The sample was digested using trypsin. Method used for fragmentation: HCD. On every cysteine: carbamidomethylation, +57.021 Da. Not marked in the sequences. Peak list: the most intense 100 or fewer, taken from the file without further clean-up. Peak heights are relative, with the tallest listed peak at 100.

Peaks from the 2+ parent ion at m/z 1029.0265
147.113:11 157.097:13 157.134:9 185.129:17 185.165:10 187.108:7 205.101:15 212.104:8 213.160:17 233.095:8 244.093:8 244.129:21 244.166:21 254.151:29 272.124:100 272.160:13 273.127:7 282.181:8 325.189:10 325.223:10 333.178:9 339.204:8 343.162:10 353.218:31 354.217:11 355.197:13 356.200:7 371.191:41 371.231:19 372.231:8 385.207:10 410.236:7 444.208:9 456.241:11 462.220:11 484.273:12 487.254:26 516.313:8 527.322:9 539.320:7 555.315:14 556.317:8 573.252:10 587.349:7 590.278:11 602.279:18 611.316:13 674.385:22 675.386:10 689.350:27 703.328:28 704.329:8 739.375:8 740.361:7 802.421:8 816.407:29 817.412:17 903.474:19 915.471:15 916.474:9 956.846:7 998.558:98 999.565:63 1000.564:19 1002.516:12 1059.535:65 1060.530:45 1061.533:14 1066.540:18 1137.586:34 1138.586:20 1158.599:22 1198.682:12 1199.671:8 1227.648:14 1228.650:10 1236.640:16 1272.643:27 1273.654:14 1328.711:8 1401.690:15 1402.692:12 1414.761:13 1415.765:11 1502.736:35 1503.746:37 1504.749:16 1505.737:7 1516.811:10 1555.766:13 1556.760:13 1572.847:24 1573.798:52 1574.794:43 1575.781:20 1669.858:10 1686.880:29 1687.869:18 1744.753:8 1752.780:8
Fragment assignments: 147.113 -> y1, 244.166 -> y2, 487.254 -> y4, 602.279 -> y5, 703.328 -> y6, 816.407 -> y7, 915.471 -> y8, 1002.516 -> y9, 1059.535 -> y10, 1158.599 -> y11, 1272.643 -> y12, 1401.690 -> y13, 1502.736 -> y14, 1686.880 -> y16, 272.124 -> b3, 371.191 -> b4, 484.273 -> b5, 555.315 -> b6, 354.217 -> y3-H2O, 355.197 -> y3-NH3, 1555.766 -> y15-H2O, 244.129 -> a3, 527.322 -> a6, 157.097 -> internal GV, 157.134 -> internal LA-CO, 185.129 -> internal LA, 185.165 -> internal VL-CO, 187.108 -> internal SV, 213.160 -> internal VL, 244.093 -> internal EN, 343.162 -> internal ENV, 444.208 -> internal TENV, 273.127 -> b3 M+1, 556.317 -> b6 M+1, 704.329 -> y6 M+1, 817.412 -> y7 M+1, 916.474 -> y8 M+1, 1060.530 -> y10 M+1, 1061.533 -> y10 M+2, 1273.654 -> y12 M+1, 1402.692 -> y13 M+1, 1503.746 -> y14 M+1, 1504.749 -> y14 M+2, 1556.760 -> y15-H2O M+1
Interpretation: DGVVLATENVGSVLTDDQPK
Confidence: firm, 99%
Close rivals: none found
Mods: none | Chemical formula: C87H145N23O34 | Calculated mass: 2056.0324 Da | Precursor mass error: +2.9 ppm | Intensity explained: 49% | Precursor neutral mass: 2056.038 Da
Probable co-eluting peptide: TMEGDCEVAYTIVQEGEK/2 at m/z 1029.95, with 233.095 -> b2, 333.178 -> y3, 462.220 -> y4, 590.278 -> y5, 689.350 -> y6, 903.474 -> y8, 1066.540 -> y9, 1137.586 -> y10